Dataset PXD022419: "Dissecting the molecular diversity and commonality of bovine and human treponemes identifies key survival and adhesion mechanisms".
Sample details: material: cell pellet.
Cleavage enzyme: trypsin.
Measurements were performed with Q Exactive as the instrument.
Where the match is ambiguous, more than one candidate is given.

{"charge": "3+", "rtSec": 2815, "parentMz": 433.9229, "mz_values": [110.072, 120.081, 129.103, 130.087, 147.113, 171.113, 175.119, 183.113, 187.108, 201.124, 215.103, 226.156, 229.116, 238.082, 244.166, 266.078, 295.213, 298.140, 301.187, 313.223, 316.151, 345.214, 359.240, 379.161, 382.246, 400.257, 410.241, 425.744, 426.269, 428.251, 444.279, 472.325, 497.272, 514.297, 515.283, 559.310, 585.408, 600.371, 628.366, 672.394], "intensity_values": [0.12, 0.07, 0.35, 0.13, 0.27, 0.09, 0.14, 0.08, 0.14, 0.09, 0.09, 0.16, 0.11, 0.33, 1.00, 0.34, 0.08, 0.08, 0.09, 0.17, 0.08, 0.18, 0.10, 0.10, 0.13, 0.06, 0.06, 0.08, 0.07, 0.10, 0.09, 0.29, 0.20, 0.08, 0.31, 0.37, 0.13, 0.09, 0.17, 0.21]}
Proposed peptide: KAIDSILDVTPK
Match probability: 99%
Modified residues: none
Elemental formula: C58H102N14O19
Monoisotopic mass: 1298.7446 Da
Error: +1.8 ppm
Bond coverage: 9 of 11
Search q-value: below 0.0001
From protein: BMP family ABC transporter substrate-binding protein (FUT82_12460, A0AAE6M7N3)
Fragment matches: 129.10 -> y(1)-H2O, 130.09 -> y(1)-NH3, 147.11 -> y(1), 183.11 -> b(2)-NH3, 187.11 -> internal-DV-CO, 201.12 -> internal-SI, 215.10 -> internal-DV, 226.16 -> y(2)-H2O, 244.17 -> y(2), 295.21 -> b(3)-H2O, 298.14 -> internal-IDS-H2O, 313.22 -> b(3), 316.15 -> internal-IDS, 345.21 -> y(3), 400.26 -> a(4), 410.24 -> b(4)-H2O, 426.27 -> y(4)-H2O, 428.25 -> b(4), 444.28 -> y(4), 497.27 -> b(5)-H2O, 515.28 -> b(5), 559.31 -> y(5), 600.37 -> a(6), 628.37 -> b(6), 672.39 -> y(6)